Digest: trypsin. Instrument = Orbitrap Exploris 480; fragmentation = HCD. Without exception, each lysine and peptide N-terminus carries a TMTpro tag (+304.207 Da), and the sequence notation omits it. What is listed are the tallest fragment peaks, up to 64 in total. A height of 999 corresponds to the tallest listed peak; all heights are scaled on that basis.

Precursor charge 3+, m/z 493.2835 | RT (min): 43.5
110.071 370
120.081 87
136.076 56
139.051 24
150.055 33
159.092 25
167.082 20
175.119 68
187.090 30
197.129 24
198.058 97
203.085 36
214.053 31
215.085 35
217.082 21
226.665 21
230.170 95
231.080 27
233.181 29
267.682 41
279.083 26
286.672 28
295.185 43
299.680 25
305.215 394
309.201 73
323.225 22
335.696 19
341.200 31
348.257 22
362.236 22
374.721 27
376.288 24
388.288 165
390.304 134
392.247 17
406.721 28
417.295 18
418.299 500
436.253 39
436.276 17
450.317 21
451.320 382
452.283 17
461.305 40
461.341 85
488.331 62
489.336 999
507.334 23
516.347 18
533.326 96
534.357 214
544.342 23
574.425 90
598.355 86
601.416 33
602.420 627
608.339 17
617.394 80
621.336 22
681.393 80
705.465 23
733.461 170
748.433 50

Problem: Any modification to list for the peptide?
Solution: Yes, the following: oxidation on M5 and oxidation on M6.

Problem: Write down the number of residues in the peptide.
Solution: Residues: 7.

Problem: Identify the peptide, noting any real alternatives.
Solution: LAIMM(ox)M(ox)K
Match confidence: 98%

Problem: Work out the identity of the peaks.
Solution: y2-CH4SO^2 (267.682), internal-MM(ox) (279.083), y2^2 (299.680), tag ion (305.215), a1 (390.304), b1 (418.299), y1 (451.320), a2 (461.341), b2 (489.336), y2-CH4SO (534.357), a3 (574.425), y2 (598.355), b3 (602.420), y3-CH4SO (681.393), a4 (705.465), b4 (733.461)

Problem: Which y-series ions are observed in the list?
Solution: y1 and y2.